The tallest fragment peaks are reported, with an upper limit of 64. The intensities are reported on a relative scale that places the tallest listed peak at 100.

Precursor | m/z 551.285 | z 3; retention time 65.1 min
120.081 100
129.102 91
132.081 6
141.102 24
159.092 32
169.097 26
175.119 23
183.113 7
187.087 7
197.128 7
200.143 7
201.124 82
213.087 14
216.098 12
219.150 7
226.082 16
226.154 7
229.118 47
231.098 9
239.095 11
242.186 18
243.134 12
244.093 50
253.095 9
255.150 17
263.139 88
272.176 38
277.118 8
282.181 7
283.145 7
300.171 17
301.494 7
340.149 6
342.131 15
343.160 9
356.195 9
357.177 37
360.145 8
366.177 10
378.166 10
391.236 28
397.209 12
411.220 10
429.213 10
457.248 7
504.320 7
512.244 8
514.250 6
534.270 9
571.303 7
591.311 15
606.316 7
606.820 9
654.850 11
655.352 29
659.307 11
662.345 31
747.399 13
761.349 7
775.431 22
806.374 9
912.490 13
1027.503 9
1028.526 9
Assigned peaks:
y2+	263.139
y3+	391.236
y4+	504.320
y6+	747.399
b2+	300.171
b3+	429.213
b5+	659.307
b6+	806.374
b4-H2O+	512.244
a2+	272.176
internal VNE	343.160
internal NEI	357.177
internal TEF	378.166
imm. F	120.081
imm. W	159.092
Proposed peptide: WIETEFVNEIKPF (secure, 99%)
Modifications: none; Bonds covered: 8 of 12; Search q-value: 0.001; Neutral mass: 1650.833 Da; Order not fixed by the main ion series: W1-I2, T4-E5, N8-E9, P12-F13

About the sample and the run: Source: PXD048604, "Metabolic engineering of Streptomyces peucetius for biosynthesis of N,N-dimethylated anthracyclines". The sample is from Streptomyces peucetius subsp. caesius. The proteins were cleaved with trypsin. Run on Q Exactive HF, fragmented with HCD.